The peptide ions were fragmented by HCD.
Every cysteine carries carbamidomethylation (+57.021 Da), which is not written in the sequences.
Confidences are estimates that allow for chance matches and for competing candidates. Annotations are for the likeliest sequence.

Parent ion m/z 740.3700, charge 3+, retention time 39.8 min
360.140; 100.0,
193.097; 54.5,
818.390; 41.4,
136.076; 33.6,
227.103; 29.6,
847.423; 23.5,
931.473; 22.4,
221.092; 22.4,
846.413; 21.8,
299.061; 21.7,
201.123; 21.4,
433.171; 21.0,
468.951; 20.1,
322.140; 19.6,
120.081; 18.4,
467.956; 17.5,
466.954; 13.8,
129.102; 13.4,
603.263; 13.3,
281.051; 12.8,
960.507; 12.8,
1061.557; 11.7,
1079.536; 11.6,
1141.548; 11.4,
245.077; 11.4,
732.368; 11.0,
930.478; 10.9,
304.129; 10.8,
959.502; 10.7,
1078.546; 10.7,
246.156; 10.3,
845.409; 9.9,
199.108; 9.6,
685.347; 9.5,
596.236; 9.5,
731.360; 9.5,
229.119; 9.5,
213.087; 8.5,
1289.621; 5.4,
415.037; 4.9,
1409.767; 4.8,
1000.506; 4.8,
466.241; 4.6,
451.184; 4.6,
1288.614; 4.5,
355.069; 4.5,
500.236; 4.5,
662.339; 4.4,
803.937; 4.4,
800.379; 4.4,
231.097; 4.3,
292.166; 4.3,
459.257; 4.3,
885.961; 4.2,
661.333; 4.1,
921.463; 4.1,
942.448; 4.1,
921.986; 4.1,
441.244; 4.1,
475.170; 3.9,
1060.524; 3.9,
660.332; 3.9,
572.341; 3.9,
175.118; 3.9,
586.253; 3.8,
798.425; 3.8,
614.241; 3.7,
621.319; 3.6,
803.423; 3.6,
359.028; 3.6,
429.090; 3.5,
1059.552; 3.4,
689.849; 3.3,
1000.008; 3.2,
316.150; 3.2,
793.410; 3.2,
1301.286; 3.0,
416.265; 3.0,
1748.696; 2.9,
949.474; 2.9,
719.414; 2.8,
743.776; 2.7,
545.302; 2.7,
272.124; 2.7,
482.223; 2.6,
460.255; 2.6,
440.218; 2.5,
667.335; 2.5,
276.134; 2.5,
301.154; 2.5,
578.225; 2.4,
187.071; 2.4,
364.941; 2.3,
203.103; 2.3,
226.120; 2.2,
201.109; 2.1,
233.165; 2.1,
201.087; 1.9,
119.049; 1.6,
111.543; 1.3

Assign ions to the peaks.
360.140 -> y3; 475.170 -> y4; 603.263 -> y5; 731.360 -> y6; 818.390 -> y7; 931.473 -> y8; 466.241 -> y8++; 1078.546 -> y9; 689.849 -> y12++; 803.423 -> y14++; 949.474 -> y16++; 1000.008 -> y17++; 221.092 -> b2; 322.140 -> b3; 451.184 -> b4; 614.241 -> b5; 942.448 -> b8; 1141.548 -> b10; 1288.614 -> b11; 930.478 -> b16++; 245.077 -> y2-H2O; 800.379 -> y7-H2O; 1060.524 -> y9-H2O; 304.129 -> b3-H2O; 433.171 -> b4-H2O; 596.236 -> b5-H2O; 921.463 -> b16-H2O++; 193.097 -> a2; 586.253 -> a5; 199.108 -> internal PE-CO; 201.123 -> internal VT; 203.103 -> internal TE-CO; 213.087 -> internal DP; 227.103 -> internal PE; 231.097 -> internal TE; 276.134 -> internal QF; 292.166 -> internal YK; 459.257 -> internal SKKD; 460.255 -> internal AQFI; 120.081 -> Imm-F; 136.076 -> Imm-Y; 1000.506 -> y17++ iso1; 1289.621 -> b11 iso1

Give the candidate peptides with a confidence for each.
GYTEYKVTAQFISKKDPED [confident, 99%]